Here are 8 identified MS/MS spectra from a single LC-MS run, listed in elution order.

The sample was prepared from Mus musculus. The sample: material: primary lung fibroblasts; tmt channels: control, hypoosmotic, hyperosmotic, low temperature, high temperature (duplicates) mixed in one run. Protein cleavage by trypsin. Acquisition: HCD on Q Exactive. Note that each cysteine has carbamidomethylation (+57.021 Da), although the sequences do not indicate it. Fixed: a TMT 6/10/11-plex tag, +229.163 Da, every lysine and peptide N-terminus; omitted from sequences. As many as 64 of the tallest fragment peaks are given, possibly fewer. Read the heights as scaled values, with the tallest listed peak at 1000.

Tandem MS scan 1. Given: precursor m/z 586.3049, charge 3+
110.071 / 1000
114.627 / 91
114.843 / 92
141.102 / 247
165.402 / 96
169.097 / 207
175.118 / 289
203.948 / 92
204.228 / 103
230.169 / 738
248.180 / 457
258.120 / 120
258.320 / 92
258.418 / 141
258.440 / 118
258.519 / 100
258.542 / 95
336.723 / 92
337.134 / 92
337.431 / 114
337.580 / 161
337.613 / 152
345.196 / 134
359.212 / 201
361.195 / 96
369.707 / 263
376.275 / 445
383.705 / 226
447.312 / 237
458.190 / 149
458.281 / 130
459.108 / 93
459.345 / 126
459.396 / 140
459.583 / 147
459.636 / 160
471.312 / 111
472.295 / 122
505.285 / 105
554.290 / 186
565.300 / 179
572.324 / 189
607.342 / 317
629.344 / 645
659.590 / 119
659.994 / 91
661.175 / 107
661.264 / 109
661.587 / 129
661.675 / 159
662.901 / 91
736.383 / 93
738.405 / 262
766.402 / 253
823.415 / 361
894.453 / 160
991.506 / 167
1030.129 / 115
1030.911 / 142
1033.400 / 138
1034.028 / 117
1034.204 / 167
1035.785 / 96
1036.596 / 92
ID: DINGHPASECAK
P(correct): 0.99
Other possibilities: nothing close
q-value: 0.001; Species: Mus musculus; Observed mass: 1755.893 Da
Matched peaks: H immonium = 110.07; tag ion = 230.17; b_4 = 629.34; y_1 = 376.28; y_5 = 823.42; y_3 = 607.34; a_5 = 738.41; b_5 = 766.40; y_2 = 447.31; b_5(2+) = 383.71; b_3 = 572.32; y_7 = 991.51; y_6 = 894.45; b_1 = 345.20; b_2 = 458.28; y_4 = 736.38

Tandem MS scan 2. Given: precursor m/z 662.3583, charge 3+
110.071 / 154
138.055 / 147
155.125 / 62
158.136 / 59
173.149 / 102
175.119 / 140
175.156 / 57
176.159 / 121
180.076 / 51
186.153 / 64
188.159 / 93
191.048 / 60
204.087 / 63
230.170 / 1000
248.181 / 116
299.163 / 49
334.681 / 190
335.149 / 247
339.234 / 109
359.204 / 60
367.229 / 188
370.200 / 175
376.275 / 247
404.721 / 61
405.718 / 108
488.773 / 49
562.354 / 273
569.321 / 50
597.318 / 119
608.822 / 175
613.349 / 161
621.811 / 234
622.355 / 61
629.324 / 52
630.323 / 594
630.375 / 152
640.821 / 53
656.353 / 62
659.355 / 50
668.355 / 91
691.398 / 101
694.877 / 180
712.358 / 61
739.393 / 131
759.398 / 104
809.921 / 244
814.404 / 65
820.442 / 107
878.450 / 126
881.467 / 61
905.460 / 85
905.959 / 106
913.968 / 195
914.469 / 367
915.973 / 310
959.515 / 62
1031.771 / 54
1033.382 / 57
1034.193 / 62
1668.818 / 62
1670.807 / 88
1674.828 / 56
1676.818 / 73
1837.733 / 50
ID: HTEAAAAQREEWK
P(correct): 0.99
Other possibilities: nothing close
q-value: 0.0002; Species: Mus musculus; Observed mass: 1984.053 Da
Matched peaks: tag ion = 230.17; y_2 = 562.35; y_1 = 376.28; y_12(2+) = 809.92; b_4(2+) = 334.68; b_1 = 367.23; y_10(2+) = 694.88; b_5(2+) = 370.20; H immonium = 110.07; b_5 = 739.39; b_3 = 597.32; a_1 = 339.23; b_6(2+) = 405.72; y_4 = 820.44; y_11(2+) = 759.40; y_3 = 691.40; b_4 = 668.36; y_5-NH3 = 959.52; precursor-H2O(3+) = 656.35; b_11(2+) = 712.36; b_7 = 881.47; a_3 = 569.32; y_9(2+) = 659.36; b_3(2+) = 299.16; y_5(2+) = 488.77

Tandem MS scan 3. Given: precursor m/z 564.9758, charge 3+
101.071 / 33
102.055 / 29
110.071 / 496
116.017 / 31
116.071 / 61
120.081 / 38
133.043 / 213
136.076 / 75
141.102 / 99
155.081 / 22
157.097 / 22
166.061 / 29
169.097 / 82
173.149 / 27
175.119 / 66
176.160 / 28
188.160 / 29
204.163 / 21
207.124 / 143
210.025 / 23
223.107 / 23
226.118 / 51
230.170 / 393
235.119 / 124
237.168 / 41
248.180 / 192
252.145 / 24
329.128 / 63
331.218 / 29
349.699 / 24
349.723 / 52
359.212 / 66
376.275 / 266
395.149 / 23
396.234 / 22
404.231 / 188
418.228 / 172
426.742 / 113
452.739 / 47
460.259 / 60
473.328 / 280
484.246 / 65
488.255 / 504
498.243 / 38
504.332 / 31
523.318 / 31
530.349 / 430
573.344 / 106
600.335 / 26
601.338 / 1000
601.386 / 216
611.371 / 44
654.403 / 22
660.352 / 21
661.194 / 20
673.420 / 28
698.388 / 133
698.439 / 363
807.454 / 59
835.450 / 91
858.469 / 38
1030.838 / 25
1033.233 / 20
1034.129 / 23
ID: EELPHCPAGPK
P(correct): 0.99
Other possibilities: nothing close
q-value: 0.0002; Species: Mus musculus; Observed mass: 1691.906 Da
Matched peaks: b_3 = 601.34; b_2 = 488.26; H immonium = 110.07; y_3 = 530.35; tag ion = 230.17; y_5 = 698.44; y_2 = 473.33; y_1 = 376.28; y_4 = 601.39; C(cam) immonium = 133.04; b_5(2+) = 418.23; int. PH-CO = 207.12; b_4 = 698.39; int. PH = 235.12; a_3 = 573.34; int. PA-CO = 141.10; b_5 = 835.45; int. PA = 169.10; b_1 = 359.21; int. CPA = 329.13; a_2 = 460.26; a_5 = 807.45; y_5(2+) = 349.72; int. PAG = 226.12; y_2(2+) = 237.17; y_6 = 858.47; b_6(2+) = 498.24; E immonium = 102.06; a_1 = 331.22; int. PHC = 395.15; int. GP = 155.08

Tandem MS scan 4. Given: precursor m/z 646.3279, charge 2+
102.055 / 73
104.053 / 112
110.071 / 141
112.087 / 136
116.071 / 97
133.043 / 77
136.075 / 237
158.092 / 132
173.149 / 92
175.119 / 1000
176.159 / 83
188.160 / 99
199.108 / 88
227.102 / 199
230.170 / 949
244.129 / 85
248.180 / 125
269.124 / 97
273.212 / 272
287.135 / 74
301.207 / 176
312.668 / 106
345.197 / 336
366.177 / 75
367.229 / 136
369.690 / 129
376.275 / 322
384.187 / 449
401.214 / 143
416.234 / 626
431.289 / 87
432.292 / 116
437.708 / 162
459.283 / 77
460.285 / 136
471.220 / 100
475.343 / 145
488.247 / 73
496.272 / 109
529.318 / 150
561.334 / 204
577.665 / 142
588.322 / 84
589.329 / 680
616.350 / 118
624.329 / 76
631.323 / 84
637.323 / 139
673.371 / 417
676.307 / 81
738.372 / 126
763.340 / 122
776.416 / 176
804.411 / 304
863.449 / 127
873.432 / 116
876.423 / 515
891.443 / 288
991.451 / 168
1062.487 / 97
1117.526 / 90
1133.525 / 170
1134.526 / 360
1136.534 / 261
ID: ADLSGMSPER
P(correct): 0.99
Other possibilities: nothing close
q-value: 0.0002; Species: Mus musculus; Observed mass: 1290.641 Da
Matched peaks: y_1 = 175.12; tag ion = 230.17; b_2 = 416.23; y_8 = 876.42; y_3-NH3 = 384.19; b_5 = 673.37; b_6 = 804.41; b_7 = 891.44; a_1 = 273.21; int. PE = 227.10; b_1 = 301.21; a_6 = 776.42; y_9 = 991.45; b_3 = 529.32; y_3 = 401.21; precursor-H2O(2+) = 637.32; R-NH3 immonium = 112.09; y_1-NH3 = 158.09; a_7 = 863.45; y_7 = 763.34; b_4 = 616.35; b_7-H2O = 873.43; M immonium = 104.05; y_4-NH3 = 471.22; int. PE-CO = 199.11; y_6 = 676.31; y_2-NH3 = 287.14; E immonium = 102.06; y_4 = 488.25

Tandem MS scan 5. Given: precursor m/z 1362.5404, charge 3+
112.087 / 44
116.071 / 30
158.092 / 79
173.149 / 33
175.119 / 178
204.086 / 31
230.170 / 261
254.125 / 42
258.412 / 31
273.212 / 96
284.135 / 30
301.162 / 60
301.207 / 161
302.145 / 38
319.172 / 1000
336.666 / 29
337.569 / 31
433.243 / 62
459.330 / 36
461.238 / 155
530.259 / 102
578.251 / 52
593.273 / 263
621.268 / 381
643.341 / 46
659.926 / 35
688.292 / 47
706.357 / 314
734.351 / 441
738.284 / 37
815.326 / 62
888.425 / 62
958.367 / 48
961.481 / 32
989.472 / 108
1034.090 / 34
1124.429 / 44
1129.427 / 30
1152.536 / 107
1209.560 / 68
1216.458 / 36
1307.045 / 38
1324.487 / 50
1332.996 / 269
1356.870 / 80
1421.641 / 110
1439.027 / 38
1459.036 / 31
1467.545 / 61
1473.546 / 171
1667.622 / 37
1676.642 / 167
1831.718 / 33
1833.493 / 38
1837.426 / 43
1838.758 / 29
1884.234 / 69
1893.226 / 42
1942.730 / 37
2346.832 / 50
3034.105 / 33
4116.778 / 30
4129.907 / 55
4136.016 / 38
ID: ACCLPGTYGPDCQECQGGSERPCSGNGYCSGDGSR
P(correct): 0.99
Other possibilities: nothing close
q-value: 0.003; Species: Mus musculus; Observed mass: 4084.599 Da
Matched peaks: y_3 = 319.17; b_4 = 734.35; b_3 = 621.27; a_4 = 706.36; y_24(2+) = 1333.00; a_3 = 593.27; tag ion = 230.17; y_1 = 175.12; y_14 = 1473.55; y_31(2+) = 1676.64; b_1 = 301.21; b_2 = 461.24; b_11 = 1421.64; b_7 = 989.47; b_8 = 1152.54; a_1 = 273.21; precursor-NH3(3+) = 1356.87; y_1-NH3 = 158.09; b_32(2+) = 1884.23; b_9 = 1209.56; y_15(2+) = 815.33; a_2 = 433.24; b_6 = 888.43; y_27(2+) = 1467.55; y_3-H2O = 301.16; y_6 = 578.25; y_24-NH3(2+) = 1324.49; y_9 = 958.37; y_21(2+) = 1124.43; R-NH3 immonium = 112.09; y_34(2+) = 1893.23; b_21(2+) = 1307.05; y_3-NH3 = 302.15; y_26(2+) = 1439.03; y_7 = 738.28; y_19-NH3 = 1942.73; y_31-H2O(2+) = 1667.62; y_12 = 1216.46; a_7 = 961.48; y_27-NH3(2+) = 1459.04; y_11 = 1129.43; b_14 = 1838.76

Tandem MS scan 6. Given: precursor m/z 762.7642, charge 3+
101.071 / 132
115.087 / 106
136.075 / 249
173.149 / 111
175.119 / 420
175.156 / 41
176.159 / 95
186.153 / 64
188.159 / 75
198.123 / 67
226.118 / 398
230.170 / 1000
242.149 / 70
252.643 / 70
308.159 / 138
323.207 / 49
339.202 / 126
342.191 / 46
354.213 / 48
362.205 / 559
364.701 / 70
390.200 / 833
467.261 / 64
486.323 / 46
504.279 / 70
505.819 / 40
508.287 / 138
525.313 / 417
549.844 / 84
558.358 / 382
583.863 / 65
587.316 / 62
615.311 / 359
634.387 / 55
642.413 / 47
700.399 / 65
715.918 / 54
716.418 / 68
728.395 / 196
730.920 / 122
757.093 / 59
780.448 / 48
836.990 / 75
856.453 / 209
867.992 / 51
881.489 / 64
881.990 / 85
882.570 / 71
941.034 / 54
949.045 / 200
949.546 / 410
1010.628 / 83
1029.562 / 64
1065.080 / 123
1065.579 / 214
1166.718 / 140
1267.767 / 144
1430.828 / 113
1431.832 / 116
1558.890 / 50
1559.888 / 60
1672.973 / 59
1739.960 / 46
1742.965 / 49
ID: CPQLQYTGVQKPGPVR
P(correct): 0.99
Other possibilities: nothing close
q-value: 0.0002; Observed mass: 2285.271 Da
Matched peaks: tag ion = 230.17; b_1 = 390.20; a_1 = 362.21; y_1 = 175.12; y_5 = 525.31; y_15(2+) iso1 = 949.55; int. PQ = 226.12; b_3 = 615.31; Y immonium = 136.08; b_5 = 856.45; y_15(2+) = 949.05; b_4 = 728.40; y_10 = 1267.77; y_9 = 1166.72; y_5-NH3 = 508.29; Q immonium = 101.07; int. PQL = 339.20; y_11 iso1 = 1431.83; y_11 = 1430.83; b_11(2+) iso1 = 881.99; y_7 = 1010.63; y_6 = 882.57; int. QL = 242.15; y_11(2+) iso1 = 716.42; int. PQ-CO = 198.12; y_9(2+) = 583.86; a_4 = 700.40; int. PQLQ = 467.26; b_11(2+) = 881.49; a_3 = 587.32; y_12 iso1 = 1559.89; precursor-NH3(3+) = 757.09; y_10(2+) = 634.39; y_11(2+) = 715.92; y_12 = 1558.89; y_3-NH3 = 354.21; int. GVQK = 642.41; int. QK = 486.32; y_7(2+) = 505.82

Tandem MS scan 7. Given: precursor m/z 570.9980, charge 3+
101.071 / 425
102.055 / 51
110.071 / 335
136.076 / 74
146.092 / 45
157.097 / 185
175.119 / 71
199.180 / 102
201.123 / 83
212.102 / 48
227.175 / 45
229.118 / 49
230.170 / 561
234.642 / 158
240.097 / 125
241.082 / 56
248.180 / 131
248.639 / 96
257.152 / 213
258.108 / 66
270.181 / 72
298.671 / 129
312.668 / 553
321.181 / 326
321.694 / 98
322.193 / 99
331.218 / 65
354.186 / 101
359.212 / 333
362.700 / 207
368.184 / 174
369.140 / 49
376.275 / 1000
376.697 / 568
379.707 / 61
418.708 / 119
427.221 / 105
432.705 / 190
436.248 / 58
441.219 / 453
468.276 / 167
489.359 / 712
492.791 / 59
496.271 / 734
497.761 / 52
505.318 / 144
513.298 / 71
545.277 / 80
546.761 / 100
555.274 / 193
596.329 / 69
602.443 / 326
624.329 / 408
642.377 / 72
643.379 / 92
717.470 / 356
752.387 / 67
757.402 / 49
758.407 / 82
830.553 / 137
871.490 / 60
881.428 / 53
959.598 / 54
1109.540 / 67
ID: EHQQELDILK
P(correct): 0.99
Other possibilities: nothing close
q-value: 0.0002; Species: Mus musculus; Observed mass: 1709.972 Da
Matched peaks: y_1 = 376.28; b_2 = 496.27; y_2 = 489.36; b_4(2+) = 376.70; tag ion = 230.17; b_3(2+) = 312.67; b_5(2+) = 441.22; Q immonium = 101.07; b_3 = 624.33; y_4 = 717.47; H immonium = 110.07; b_1 = 359.21; y_3 = 602.44; b_7(2+) = 555.27; b_5-NH3(2+) = 432.71; b_4-NH3(2+) = 368.18; a_2 = 468.28; y_5 = 830.55; int. QE-H2O = 240.10; int. IL-CO = 199.18; b_7-NH3(2+) = 546.76; b_2(2+) = 248.64; int. LD-CO = 201.12; a_3 = 596.33; b_7 = 1109.54; b_4 = 752.39; int. QE = 258.11; a_1 = 331.22; y_6 = 959.60; b_5 = 881.43; b_6(2+) = 497.76; E immonium = 102.06; int. LD = 229.12; int. IL = 227.18

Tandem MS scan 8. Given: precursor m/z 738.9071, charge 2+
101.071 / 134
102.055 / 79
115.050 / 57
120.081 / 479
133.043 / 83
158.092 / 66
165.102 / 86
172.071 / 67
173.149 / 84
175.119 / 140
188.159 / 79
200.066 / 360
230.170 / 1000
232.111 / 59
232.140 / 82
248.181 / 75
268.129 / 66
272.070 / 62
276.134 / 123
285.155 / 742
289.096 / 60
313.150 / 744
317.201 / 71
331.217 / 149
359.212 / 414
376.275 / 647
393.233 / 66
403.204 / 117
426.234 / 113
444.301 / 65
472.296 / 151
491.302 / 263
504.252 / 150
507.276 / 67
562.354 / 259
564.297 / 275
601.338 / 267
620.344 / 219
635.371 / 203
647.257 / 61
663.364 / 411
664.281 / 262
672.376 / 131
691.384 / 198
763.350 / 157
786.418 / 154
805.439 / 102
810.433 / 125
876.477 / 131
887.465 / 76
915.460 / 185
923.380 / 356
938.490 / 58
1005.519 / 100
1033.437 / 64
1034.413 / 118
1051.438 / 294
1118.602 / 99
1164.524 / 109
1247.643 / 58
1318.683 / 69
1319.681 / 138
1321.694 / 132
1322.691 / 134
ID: EIEANEWK
P(correct): 0.99
Other possibilities: nothing close
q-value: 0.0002; Species: Mus musculus; Observed mass: 1475.800 Da
Matched peaks: tag ion = 230.17; y_1 = 376.28; b_1 = 359.21; b_3 = 601.34; y_2 = 562.35; b_6 = 915.46; b_5 = 786.42; b_2 = 472.30; a_1 = 331.22; y_5 = 876.48; b_4 = 672.38; y_4 = 805.44; y_6 = 1005.52; y_7 = 1118.60; E immonium = 102.06; a_6 = 887.47; a_2 = 444.30